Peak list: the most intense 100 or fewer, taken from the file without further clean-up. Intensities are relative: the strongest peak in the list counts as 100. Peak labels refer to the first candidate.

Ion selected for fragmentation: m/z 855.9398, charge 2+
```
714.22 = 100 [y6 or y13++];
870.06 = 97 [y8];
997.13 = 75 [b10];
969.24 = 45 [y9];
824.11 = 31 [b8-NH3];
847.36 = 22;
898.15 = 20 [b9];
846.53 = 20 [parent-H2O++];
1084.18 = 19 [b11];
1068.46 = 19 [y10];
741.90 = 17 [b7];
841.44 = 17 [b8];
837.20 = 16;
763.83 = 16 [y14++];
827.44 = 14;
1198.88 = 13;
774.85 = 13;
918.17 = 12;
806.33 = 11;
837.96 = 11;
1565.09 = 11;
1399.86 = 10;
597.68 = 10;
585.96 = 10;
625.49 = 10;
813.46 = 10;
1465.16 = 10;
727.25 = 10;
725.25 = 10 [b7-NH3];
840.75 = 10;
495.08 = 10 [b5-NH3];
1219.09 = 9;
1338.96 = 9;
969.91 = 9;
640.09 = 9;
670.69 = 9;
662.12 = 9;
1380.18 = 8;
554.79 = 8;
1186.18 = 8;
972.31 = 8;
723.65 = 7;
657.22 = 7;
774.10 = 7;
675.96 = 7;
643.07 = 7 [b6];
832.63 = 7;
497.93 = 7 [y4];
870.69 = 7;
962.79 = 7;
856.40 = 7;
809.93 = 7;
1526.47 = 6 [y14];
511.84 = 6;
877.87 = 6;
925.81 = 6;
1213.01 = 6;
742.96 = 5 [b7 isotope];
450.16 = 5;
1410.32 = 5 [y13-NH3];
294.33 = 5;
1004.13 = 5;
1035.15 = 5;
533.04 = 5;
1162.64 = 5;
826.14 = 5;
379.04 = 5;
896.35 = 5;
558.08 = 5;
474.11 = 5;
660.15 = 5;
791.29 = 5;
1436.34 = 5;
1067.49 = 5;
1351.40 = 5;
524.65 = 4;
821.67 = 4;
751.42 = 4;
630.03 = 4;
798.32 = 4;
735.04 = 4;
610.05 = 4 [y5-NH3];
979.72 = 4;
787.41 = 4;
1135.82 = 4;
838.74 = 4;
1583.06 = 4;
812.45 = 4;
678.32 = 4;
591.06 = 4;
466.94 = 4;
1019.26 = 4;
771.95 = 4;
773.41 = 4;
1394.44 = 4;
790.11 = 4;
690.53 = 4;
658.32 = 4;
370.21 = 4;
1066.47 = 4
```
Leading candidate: ALVNNMVVGVSEGFM[Oxidation]K, probability 99%
Mods: oxidation on M15
Elemental formula: C74H123N19O23S2
Monoisotopic mass: 1709.8481 Da
Mass error: +9.9 ppm
Share of listed intensity explained: 49%
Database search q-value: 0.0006
Species: Trichococcus patagoniensis
Precursor neutral mass: 1709.865 Da

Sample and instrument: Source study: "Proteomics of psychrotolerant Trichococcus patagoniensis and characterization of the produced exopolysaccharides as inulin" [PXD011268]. The biological source of the sample is Trichococcus patagoniensis. Conditions of this sample: strain: DSM 18806T; material: cells; treatment: growth at 30 °C; extract: French press lysate, in-gel tryptic digest; fraction: gel slice d. Digestion protease: trypsin. Which instrument and fragmentation? LTQ Orbitrap and CID. Fragment tolerance: 0.5 m/z.